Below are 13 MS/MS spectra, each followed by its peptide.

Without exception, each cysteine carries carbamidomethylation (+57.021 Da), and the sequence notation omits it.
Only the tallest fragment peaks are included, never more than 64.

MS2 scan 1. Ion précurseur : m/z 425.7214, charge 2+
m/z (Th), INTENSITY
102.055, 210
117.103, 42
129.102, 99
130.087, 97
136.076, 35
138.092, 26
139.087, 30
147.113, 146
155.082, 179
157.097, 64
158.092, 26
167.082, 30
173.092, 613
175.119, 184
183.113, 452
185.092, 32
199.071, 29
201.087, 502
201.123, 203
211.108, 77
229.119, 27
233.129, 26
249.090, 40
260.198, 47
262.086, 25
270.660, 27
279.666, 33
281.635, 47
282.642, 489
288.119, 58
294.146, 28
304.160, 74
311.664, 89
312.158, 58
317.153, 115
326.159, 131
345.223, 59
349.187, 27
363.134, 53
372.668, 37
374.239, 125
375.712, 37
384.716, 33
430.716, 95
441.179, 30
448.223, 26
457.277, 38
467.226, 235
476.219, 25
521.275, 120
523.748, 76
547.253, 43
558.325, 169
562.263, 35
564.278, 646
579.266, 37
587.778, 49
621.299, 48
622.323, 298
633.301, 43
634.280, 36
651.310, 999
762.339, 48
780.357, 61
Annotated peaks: y1 = 147.113 | y2 = 260.198 | y3 = 374.239 | y4 = 521.275 | y5 = 622.323 | y5^2 = 311.664 | b2 = 229.119 | y1-18 = 129.102 | y1-17 = 130.087 | y4-64 = 457.277 | y5-64 = 558.325 | y5-64^2 = 279.666 | b2-18 = 211.108 | b3-18 = 312.158 | a1 = 102.055 | a2 = 201.123
Candidate: EVTM[Oxidation]NIK
Confidence: 98%
Chemical formula: C35H63N9O13S | Taxon: Burkholderia thailandensis | Order not fixed by the main ion series: E1-V2

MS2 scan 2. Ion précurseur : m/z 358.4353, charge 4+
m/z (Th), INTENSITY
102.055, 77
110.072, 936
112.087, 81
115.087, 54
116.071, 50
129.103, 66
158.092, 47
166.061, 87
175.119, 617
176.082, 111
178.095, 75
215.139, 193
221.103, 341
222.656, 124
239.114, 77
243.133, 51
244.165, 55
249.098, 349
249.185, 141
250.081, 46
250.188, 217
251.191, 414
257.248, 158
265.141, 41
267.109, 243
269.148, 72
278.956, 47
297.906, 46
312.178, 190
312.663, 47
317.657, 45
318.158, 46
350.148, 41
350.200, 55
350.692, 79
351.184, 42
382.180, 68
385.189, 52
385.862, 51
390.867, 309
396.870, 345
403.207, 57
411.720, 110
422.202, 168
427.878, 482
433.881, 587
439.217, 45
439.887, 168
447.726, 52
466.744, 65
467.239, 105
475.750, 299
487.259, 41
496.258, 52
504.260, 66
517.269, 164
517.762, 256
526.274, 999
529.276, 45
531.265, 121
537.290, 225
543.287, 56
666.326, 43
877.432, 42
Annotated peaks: y1 = 175.119 | y2 = 312.178 | y4 = 537.290 | y4^2 = 269.148 | y5 = 666.326 | y6^2 = 411.720 | y7^2 = 475.750 | y8^2 = 526.274 | y8^3 = 351.184 | y9^3 = 396.870 | y9^4 = 297.906 | y10^3 = 439.887 | b2 = 243.133 | b7^2 = 447.726 | y1-17 = 158.092 | y6-17^2 = 403.207 | y7-18^2 = 466.744 | y7-17^2 = 467.239 | y8-18^2 = 517.269 | y8-17^2 = 517.762 | b7-17^2 = 439.217 | a2 = 215.139 | internal HT-18 = 221.103 | internal HT = 239.114 | internal EH-18 = 249.098 | internal EH = 267.109 | E immonium = 102.055 | H immonium = 110.072 | R-17 immonium = 112.087
Candidate: IEHTQREPQHR
Confidence: 90%
Chemical formula: C59H95N23O19 | Taxon: Burkholderia thailandensis | Order not fixed by the main ion series: P8-Q9

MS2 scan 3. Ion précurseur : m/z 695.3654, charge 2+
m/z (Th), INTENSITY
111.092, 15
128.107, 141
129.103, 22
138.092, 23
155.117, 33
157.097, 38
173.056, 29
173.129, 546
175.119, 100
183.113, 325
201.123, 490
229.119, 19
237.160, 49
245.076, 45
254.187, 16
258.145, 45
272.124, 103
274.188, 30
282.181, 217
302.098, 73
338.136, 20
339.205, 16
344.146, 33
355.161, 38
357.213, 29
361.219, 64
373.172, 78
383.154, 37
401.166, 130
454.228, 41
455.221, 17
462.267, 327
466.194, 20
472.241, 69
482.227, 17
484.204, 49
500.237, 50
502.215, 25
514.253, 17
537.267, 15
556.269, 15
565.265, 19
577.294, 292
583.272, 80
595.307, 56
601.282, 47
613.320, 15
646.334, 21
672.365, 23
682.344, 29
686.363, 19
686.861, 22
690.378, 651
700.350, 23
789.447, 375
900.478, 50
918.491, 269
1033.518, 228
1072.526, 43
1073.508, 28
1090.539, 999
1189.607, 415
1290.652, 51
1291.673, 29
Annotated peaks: y1 = 175.119 | y2 = 274.188 | y3 = 361.219 | y4 = 462.267 | y5 = 577.294 | y6 = 690.378 | y7 = 789.447 | y8 = 918.491 | y9 = 1033.518 | y10 = 1090.539 | y11 = 1189.607 | y11^2 = 595.307 | y12 = 1290.652 | b2 = 201.123 | b4 = 357.213 | b5 = 472.241 | b6 = 601.282 | b7 = 700.350 | y6-18 = 672.365 | y8-18 = 900.478 | y10-18 = 1072.526 | y10-17 = 1073.508 | b2-18 = 183.113 | b3-18 = 282.181 | b4-18 = 339.205 | b5-18 = 454.228 | b6-18 = 583.272 | b7-18 = 682.344 | a2 = 173.129 | parent-18^2 = 686.363 | internal VG-28 = 129.103 | internal VG = 157.097 | internal GD = 173.056 | internal EV = 229.119 | internal DE = 245.076 | internal TVG = 258.145 | internal VGD = 272.124 | internal GDE = 302.098 | internal DEV = 344.146 | internal TVGD = 373.172 | internal VGDE = 401.166 | parent-18^2 isotope = 686.861
Candidate: VTVGDEVLDTSVR
Confidence: 99%
Chemical formula: C58H100N16O23 | Taxon: Burkholderia thailandensis | Order not fixed by the main ion series: none

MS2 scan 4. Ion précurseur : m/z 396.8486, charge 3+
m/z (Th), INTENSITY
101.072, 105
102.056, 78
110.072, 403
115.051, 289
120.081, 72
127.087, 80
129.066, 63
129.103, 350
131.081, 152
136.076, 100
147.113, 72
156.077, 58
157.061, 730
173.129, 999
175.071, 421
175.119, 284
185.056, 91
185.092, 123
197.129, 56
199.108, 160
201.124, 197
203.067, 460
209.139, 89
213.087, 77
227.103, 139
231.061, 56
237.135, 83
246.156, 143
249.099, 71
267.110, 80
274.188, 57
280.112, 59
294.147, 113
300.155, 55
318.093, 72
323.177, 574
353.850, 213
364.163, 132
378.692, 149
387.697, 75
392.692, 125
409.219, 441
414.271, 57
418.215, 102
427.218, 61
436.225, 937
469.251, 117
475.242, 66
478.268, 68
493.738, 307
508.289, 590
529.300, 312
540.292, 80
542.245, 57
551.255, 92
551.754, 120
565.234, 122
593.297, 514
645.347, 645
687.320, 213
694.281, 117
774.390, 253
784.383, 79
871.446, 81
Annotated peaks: y1 = 175.119 | y2 = 246.156 | y3 = 409.219 | y4 = 508.289 | y5 = 645.347 | y5^2 = 323.177 | y6 = 774.390 | y6^2 = 387.697 | y7 = 871.446 | y7^2 = 436.225 | y8^2 = 493.738 | y9^2 = 551.255 | b2 = 203.067 | b3 = 318.093 | y6-18^2 = 378.692 | y7-18^2 = 427.218 | y9-18^2 = 542.245 | b2-18 = 185.056 | a2 = 175.071 | internal DP-28 = 185.092 | internal PE-28 = 199.108 | internal HV-28 = 209.139 | internal DP = 213.087 | internal PE = 227.103 | internal DD = 231.061 | internal HV = 237.135 | internal EH-18 = 249.099 | internal EH = 267.110 | internal PEH = 364.163 | E immonium = 102.056 | H immonium = 110.072 | Y immonium = 136.076 | y9^2 isotope = 551.754
Candidate: SDDPEHVYAR
Confidence: 99%
Chemical formula: C50H73N15O19 | Taxon: Burkholderia thailandensis | Order not fixed by the main ion series: none

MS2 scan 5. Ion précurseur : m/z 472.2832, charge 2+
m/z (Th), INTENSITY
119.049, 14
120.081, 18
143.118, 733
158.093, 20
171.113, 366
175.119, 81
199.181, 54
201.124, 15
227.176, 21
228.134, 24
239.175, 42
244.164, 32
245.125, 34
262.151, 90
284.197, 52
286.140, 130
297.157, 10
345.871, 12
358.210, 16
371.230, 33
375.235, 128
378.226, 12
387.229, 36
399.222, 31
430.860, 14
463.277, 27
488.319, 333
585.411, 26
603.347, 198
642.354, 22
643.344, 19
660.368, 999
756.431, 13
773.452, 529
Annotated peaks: y1 = 175.119 | y2 = 262.151 | y3 = 375.235 | y4 = 488.319 | y5 = 603.347 | y6 = 660.368 | y7 = 773.452 | y7^2 = 387.229 | b2 = 171.113 | b3 = 284.197 | y1-17 = 158.093 | y2-17 = 245.125 | y3-17 = 358.210 | y6-18 = 642.354 | y6-17 = 643.344 | y7-17 = 756.431 | y7-18^2 = 378.226 | a2 = 143.118 | parent-18^2 = 463.277 | internal LL-28 = 199.181 | internal LS = 201.124 | internal LL = 227.176 | internal LGD = 286.140 | internal LLGD = 399.222
Candidate: GLLGDLLSR
Confidence: 99%
Chemical formula: C41H74N12O13 | Taxon: Burkholderia thailandensis | Order not fixed by the main ion series: G1-L2

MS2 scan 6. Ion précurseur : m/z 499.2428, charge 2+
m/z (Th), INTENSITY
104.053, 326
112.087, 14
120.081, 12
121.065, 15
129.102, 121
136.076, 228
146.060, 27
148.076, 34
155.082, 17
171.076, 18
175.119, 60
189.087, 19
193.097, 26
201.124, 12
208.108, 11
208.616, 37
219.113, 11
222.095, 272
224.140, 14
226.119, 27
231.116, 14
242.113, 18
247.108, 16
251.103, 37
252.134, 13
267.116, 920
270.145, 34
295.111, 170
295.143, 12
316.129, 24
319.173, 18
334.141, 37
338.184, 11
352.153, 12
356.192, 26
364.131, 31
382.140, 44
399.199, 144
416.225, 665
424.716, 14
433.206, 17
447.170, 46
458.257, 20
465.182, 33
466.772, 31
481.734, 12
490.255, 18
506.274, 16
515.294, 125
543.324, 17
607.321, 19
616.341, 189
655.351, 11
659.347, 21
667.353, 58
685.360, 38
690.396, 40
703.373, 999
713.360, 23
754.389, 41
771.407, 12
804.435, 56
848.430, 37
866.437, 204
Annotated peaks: y1 = 175.119 | y3 = 319.173 | y4 = 416.225 | y4^2 = 208.616 | y5 = 515.294 | y6 = 616.341 | y7 = 703.373 | y8 = 866.437 | b2 = 295.111 | b3 = 382.140 | y4-17 = 399.199 | y7-18 = 685.360 | y8-18 = 848.430 | y8-18^2 = 424.716 | b3-18 = 364.131 | b4-18 = 465.182 | a2 = 267.116 | internal PG = 155.082 | internal ST-18 = 171.076 | internal ST = 189.087 | internal TV = 201.124 | internal PGS = 242.113 | internal YS = 251.103 | internal YST-18 = 334.141 | internal YST = 352.153 | M immonium = 104.053 | R-17 immonium = 112.087 | Y immonium = 136.076
Candidate: MYSTVPGSR
Confidence: 99%
Chemical formula: C42H68N12O14S | Taxon: Burkholderia thailandensis | Order not fixed by the main ion series: G7-S8

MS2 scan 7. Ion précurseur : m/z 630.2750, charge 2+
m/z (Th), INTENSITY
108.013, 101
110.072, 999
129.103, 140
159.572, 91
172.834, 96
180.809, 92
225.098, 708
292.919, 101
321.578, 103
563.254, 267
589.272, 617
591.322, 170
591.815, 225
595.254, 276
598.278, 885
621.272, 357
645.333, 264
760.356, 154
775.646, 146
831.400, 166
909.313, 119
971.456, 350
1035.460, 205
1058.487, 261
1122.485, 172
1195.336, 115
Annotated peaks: y6 = 645.333 | y7 = 760.356 | y8 = 831.400 | y10 = 1035.460 | y11 = 1122.485 | b2 = 225.098 | y10-64 = 971.456 | y11-64 = 1058.487 | parent-64^2 = 598.278 | parent-18^2 = 621.272 | H immonium = 110.072
Candidate: HSGM[Oxidation]ADAEQARA
Confidence: 90%
Chemical formula: C48H78N18O20S | Taxon: Burkholderia thailandensis | Order not fixed by the main ion series: G3-M4, A7-A12

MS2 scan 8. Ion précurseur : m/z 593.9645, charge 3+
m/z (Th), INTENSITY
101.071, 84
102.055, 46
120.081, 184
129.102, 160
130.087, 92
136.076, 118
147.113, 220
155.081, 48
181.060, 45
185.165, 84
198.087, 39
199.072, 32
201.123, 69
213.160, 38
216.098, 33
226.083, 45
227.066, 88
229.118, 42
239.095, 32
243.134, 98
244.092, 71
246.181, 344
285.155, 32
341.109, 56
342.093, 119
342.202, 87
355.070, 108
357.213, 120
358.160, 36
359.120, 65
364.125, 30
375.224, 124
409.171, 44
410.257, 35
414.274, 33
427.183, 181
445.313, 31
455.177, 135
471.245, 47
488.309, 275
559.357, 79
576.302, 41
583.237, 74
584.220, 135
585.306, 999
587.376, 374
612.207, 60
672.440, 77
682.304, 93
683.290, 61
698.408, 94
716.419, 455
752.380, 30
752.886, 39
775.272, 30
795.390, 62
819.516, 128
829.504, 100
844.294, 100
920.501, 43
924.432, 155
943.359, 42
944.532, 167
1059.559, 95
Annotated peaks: y1 = 147.113 | y4 = 445.313 | y5 = 559.357 | y6 = 672.440 | y7 = 819.516 | y7^2 = 410.257 | b3 = 364.125 | b5 = 612.207 | b6 = 775.272 | y1-18 = 129.102 | y1-17 = 130.087 | b7-18 = 844.294 | b8-18 = 943.359 | Q immonium = 101.071 | F immonium = 120.081 | Y immonium = 136.076
Candidate: [Gln->pyro-Glu]-QHDM[Oxidation]TYSVFINGLKK
Confidence: 99%
Chemical formula: C80H122N20O24S | Taxon: Burkholderia thailandensis | Order not fixed by the main ion series: Q1-D3, M4-T5, S7-V8, G12-K14

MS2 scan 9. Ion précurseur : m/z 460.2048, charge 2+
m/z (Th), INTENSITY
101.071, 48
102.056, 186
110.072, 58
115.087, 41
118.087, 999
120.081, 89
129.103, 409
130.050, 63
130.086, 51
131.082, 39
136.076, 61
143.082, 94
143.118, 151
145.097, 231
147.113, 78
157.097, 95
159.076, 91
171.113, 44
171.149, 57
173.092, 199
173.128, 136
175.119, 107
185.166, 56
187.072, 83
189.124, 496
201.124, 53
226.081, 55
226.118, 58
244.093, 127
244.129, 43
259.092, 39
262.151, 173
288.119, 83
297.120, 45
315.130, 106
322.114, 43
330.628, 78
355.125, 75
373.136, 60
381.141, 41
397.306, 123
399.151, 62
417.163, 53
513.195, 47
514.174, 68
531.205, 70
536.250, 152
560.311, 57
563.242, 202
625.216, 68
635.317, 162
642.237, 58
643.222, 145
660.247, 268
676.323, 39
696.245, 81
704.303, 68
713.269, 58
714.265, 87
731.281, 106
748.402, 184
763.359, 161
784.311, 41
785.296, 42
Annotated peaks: y1 = 118.087 | y2 = 189.124 | b2 = 159.076 | b3 = 288.119 | b4 = 417.163 | b5 = 531.205 | b6 = 660.247 | b7 = 731.281 | y2-18 = 171.113 | b4-18 = 399.151 | b5-18 = 513.195 | b5-17 = 514.174 | b6-18 = 642.237 | b6-17 = 643.222 | b7-18 = 713.269 | b7-17 = 714.265 | b8-18 = 784.311 | b8-17 = 785.296 | a2 = 131.082 | internal NEA-18 = 297.120 | internal NEA = 315.130 | internal EEN-18 = 355.125 | internal EEN = 373.136 | E immonium = 102.056
Candidate: TGEENEAAV
Confidence: 99%
Chemical formula: C36H58N10O18 | Taxon: Burkholderia thailandensis | Order not fixed by the main ion series: T1-G2

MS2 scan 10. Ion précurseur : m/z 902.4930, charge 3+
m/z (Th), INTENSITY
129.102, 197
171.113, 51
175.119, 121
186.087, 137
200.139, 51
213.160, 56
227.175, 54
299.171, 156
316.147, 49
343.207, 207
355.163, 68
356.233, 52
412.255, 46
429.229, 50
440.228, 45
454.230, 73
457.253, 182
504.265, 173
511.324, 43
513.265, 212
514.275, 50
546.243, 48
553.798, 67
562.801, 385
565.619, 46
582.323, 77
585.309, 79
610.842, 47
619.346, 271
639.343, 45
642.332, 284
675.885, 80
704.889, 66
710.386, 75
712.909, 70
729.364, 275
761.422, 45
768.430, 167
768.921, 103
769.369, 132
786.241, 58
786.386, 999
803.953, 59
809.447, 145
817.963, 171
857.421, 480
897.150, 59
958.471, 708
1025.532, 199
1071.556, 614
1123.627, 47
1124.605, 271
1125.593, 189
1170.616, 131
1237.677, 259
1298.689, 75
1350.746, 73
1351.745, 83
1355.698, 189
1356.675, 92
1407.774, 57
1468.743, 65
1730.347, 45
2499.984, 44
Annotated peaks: y1 = 175.119 | y3 = 343.207 | y4 = 457.253 | y5 = 585.309 | y6 = 642.332 | y7 = 729.364 | y8 = 786.386 | y9 = 857.421 | y10 = 958.471 | y11 = 1071.556 | y12 = 1170.616 | y13 = 1298.689 | y14 = 1355.698 | b4 = 356.233 | b6 = 582.323 | b7 = 710.386 | b8 = 809.447 | b10 = 1025.532 | b10^2 = 513.265 | b11 = 1124.605 | b11^2 = 562.801 | b12 = 1237.677 | b12^2 = 619.346 | b13 = 1350.746 | b13^2 = 675.885 | b14 = 1407.774 | b15^2 = 768.430 | b16^2 = 817.963 | y4-17 = 440.228 | y8-17 = 769.369 | b10-18^2 = 504.265 | b11-18^2 = 553.798 | a3 = 200.139 | internal LG = 171.113 | internal GQ = 186.087 | internal VI = 213.160 | internal IL = 227.175 | internal LGQ = 299.171 | internal PEQ = 355.163 | internal ILGQ = 412.255 | internal PEQV = 454.230 | b13 isotope = 1351.745
Candidate: AGVKPEQVSEVILGQVLTAGSGQNPAR
Confidence: 99%
Chemical formula: C116H197N35O39 | Taxon: Burkholderia thailandensis | Order not fixed by the main ion series: A1-K4, P5-E6, S9-E10, P25-A26

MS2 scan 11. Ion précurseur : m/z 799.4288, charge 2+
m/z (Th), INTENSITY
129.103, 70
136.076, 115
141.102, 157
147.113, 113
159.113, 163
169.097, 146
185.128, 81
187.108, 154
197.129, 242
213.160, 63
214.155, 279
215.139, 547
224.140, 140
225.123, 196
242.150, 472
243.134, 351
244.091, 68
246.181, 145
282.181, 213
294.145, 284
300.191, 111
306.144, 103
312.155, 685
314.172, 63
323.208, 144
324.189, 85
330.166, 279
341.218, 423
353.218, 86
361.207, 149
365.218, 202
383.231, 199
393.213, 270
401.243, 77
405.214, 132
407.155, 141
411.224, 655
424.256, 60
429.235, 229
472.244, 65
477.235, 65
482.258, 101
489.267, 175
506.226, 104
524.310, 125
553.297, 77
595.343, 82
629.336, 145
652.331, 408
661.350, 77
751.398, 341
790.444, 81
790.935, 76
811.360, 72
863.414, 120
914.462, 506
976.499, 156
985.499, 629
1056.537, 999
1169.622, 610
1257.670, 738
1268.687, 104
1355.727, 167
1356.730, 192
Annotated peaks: y1 = 147.113 | y2 = 246.181 | y3 = 361.207 | y4 = 489.267 | y5 = 652.331 | y6 = 751.398 | y7 = 914.462 | y8 = 985.499 | y9 = 1056.537 | y10 = 1169.622 | y11 = 1268.687 | y12 = 1355.727 | b2 = 243.134 | b3 = 330.166 | b4 = 429.235 | y1-18 = 129.103 | y4-17 = 472.244 | b2-18 = 225.123 | b3-18 = 312.155 | b4-18 = 411.224 | b5-18 = 524.310 | b6-18 = 595.343 | a2 = 215.139 | internal SV-28 = 159.113 | internal SV-18 = 169.097 | internal IA = 185.128 | internal SV = 187.108 | internal VI = 213.160 | internal QD = 244.091 | internal LSV-18 = 282.181 | internal LSV = 300.191 | internal AAY = 306.144 | internal AAYV = 405.214 | internal YQD = 407.155 | internal VYQD = 506.226 | Y immonium = 136.076 | y12 isotope = 1356.730
Candidate: ELSVIAAYVYQDVK
Confidence: 99%
Chemical formula: C74H116N16O23 | Taxon: Burkholderia thailandensis | Order not fixed by the main ion series: E1-L2

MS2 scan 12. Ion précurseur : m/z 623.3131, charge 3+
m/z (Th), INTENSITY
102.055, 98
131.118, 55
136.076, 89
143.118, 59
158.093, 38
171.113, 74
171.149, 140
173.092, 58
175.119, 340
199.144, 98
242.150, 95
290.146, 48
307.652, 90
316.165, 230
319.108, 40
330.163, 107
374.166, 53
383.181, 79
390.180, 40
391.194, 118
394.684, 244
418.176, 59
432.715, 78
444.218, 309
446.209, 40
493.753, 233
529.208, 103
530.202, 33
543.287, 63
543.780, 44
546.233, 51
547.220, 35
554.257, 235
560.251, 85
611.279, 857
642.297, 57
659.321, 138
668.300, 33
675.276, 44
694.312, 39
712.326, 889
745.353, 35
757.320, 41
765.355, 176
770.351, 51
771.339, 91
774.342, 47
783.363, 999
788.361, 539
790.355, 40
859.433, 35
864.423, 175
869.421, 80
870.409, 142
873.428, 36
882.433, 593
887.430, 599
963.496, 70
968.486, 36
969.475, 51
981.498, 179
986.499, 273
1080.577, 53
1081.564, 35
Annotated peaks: y1 = 175.119 | y2 = 290.146 | y3 = 391.194 | y4 = 554.257 | y5 = 611.279 | y6 = 712.326 | y7 = 783.363 | y8 = 882.433 | y9 = 981.498 | y10 = 1080.577 | b2 = 242.150 | b4 = 446.209 | b5 = 560.251 | b6 = 659.321 | b7 = 788.361 | b8 = 887.430 | b9 = 986.499 | y1-17 = 158.093 | y3-17 = 374.166 | y6-18 = 694.312 | y7-18 = 765.355 | y7-18^2 = 383.181 | y8-18 = 864.423 | y8-18^2 = 432.715 | y9-18 = 963.496 | b6-17 = 642.297 | b7-18 = 770.351 | b7-17 = 771.339 | b8-18 = 869.421 | b8-17 = 870.409 | b9-18 = 968.486 | b9-17 = 969.475 | a8 = 859.433 | internal VA-28 = 143.118 | internal VA = 171.113 | internal VV-28 = 171.149 | internal AT = 173.092 | internal VV = 199.144 | internal GM[Oxidation]N = 319.108 | internal GM[Oxidation]NV = 418.176 | E immonium = 102.055 | Y immonium = 136.076
Candidate: IQGM[Oxidation]NVEVVVATGYTDR
Confidence: 99%
Chemical formula: C79H130N22O28S | Taxon: Burkholderia thailandensis | Order not fixed by the main ion series: I1-Q2, G3-M4

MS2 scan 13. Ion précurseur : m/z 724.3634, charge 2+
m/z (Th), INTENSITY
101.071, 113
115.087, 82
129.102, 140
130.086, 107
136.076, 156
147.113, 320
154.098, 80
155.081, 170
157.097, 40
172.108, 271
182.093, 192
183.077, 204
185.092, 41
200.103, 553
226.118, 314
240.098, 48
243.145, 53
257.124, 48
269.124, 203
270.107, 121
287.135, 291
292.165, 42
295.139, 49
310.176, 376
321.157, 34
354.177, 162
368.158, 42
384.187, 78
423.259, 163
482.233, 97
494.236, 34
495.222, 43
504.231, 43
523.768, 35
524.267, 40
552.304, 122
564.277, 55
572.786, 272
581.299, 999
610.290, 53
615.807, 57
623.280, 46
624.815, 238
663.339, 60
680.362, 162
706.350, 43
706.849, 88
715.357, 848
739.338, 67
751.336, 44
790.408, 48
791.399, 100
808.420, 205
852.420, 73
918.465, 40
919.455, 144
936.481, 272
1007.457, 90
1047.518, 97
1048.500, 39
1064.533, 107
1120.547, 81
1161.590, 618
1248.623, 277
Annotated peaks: y1 = 147.113 | y2 = 310.176 | y3 = 423.259 | y4 = 552.304 | y5 = 680.362 | y6 = 808.420 | y7 = 936.481 | y8 = 1064.533 | y9 = 1161.590 | y9^2 = 581.299 | y10 = 1248.623 | y10^2 = 624.815 | b2 = 200.103 | b3 = 287.135 | b4 = 384.187 | y1-18 = 129.102 | y1-17 = 130.086 | y2-18 = 292.165 | y5-17 = 663.339 | y6-18 = 790.408 | y6-17 = 791.399 | y7-18 = 918.465 | y7-17 = 919.455 | y8-17 = 1047.518 | y8-18^2 = 523.768 | y9-17^2 = 572.786 | y10-18^2 = 615.807 | b2-18 = 182.093 | b2-17 = 183.077 | b3-18 = 269.124 | b3-17 = 270.107 | b5-18 = 494.236 | b5-17 = 495.222 | b6-17 = 623.280 | b7-17 = 751.336 | b9-18 = 1007.457 | b10-18 = 1120.547 | a1 = 101.071 | a2 = 172.108 | parent-18^2 = 715.357 | internal SP-28 = 157.097 | internal SP = 185.092 | internal PQ = 226.118 | internal QQ = 257.124 | internal PQQ = 354.177 | internal PQQQ = 482.233 | internal PQQQQ = 610.290 | internal PQQQQE = 739.338 | Y immonium = 136.076 | y8-18^2 isotope = 524.267
Candidate: QASPQQQQELYK
Confidence: 99%
Chemical formula: C62H98N18O22 | Taxon: Burkholderia thailandensis | Order not fixed by the main ion series: Q1-A2

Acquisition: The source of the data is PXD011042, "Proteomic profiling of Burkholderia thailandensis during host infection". Species in the dataset: Homo sapiens and Burkholderia thailandensis. The digest was prepared with trypsin. The mass spectrometer used for acquisition was Q Exactive.